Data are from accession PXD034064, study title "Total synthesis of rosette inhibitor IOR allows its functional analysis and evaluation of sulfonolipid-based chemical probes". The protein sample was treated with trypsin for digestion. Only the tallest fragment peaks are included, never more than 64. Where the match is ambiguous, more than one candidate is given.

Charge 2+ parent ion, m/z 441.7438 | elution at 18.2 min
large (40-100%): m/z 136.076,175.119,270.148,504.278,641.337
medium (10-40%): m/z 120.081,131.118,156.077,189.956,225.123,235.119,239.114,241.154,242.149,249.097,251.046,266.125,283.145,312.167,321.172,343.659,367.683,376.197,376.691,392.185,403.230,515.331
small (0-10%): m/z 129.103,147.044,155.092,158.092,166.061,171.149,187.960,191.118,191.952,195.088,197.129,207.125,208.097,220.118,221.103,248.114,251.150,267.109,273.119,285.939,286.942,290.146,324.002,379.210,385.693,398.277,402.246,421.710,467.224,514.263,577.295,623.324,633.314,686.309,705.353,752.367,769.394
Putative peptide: LQHTLDR
Estimated confidence: 99%
Formula: C37H63N13O12 | Mass error: +1.3 ppm | Bond coverage: 6 of 6 | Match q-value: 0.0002 | Protein: Signal recognition particle subunit SRP68 (PTSG_07235, F2UEG1) | Observed mass: 881.473 Da | Residues whose order the peaks leave open: none
Marked peaks:
ion	m/z
y1	175.119
y2	290.146
y3	403.230
y4	504.278
y5	641.337
y5^2	321.172
y6	769.394
b2	242.149
b3	379.210
y1-NH3	158.092
y2-NH3	273.119
y5-H2O	623.324
y5-H2O^2	312.167
y6-NH3	752.367
y6-H2O^2	376.197
y6-NH3^2	376.691
b2-NH3	225.123
int. HTLD	467.224